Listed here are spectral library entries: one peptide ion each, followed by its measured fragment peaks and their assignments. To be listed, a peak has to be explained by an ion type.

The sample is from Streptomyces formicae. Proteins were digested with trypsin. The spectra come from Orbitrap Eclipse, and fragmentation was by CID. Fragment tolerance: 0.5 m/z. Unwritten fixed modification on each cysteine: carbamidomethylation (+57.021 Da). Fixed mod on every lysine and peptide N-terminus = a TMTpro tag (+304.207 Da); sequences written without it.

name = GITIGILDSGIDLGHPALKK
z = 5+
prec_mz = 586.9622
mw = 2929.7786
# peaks
picco 430.33 int. 21.4 <b6^2>
picco 451.33 int. 4.5 <y1>
picco 452.32 int. 1.3 <y1+i>
picco 486.82 int. 21.7 <b7^2>
picco 558.34 int. 2.9 <b3-H2O>
picco 567.53 int. 13.3 <y10^3>
picco 576.45 int. 5.1 <b3>
picco 615.52 int. 23.2 <y12^3>
picco 653.91 int. 100.0 <y13^3>
picco 689.45 int. 4.9 <b4>
picco 690.49 int. 1.3 <b4+i>
picco 691.82 int. 28.8 <y14^3>
picco 746.49 int. 14.6 <b5>
picco 747.46 int. 3.8 <b5+i>
picco 748.52 int. 13.9 <y16^3>
picco 859.56 int. 8.4 <b6>
picco 860.53 int. 2.7 <b6+i>
Posterior probability: 0.99

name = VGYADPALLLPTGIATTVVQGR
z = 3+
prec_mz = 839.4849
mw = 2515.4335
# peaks
picco 454.27 int. 8.5 <b6^2>
picco 459.29 int. 18.4 <y4>
picco 546.46 int. 85.9 <b8^2>
picco 558.40 int. 11.8 <y5>
picco 591.34 int. 9.1 <y12-H2O^2>
picco 600.35 int. 23.1 <y12^2>
picco 602.85 int. 96.6 <b9^2>
picco 659.50 int. 77.2 <y6>
picco 760.44 int. 18.3 <y7>
picco 831.47 int. 12.1 <y8>
picco 879.01 int. 11.8 <b15^2>
picco 929.52 int. 10.3 <b16^2>
picco 944.63 int. 9.1 <y9>
picco 978.55 int. 22.0 <b7>
picco 1001.54 int. 9.5 <y10>
picco 1020.62 int. 40.1 <b18-H2O^2>
picco 1048.10 int. 8.9 <y21-H2O^2>
picco 1079.13 int. 21.9 <b19^2>
picco 1091.57 int. 11.1 <b8>
picco 1171.65 int. 11.0 <b21^2>
picco 1199.70 int. 100.0 <y12>
picco 1200.66 int. 41.8 <y12+i>
picco 1204.69 int. 10.4 <b9>
picco 1317.82 int. 51.0 <b10>
picco 1318.79 int. 21.6 <b10+i>
Posterior probability: 0.99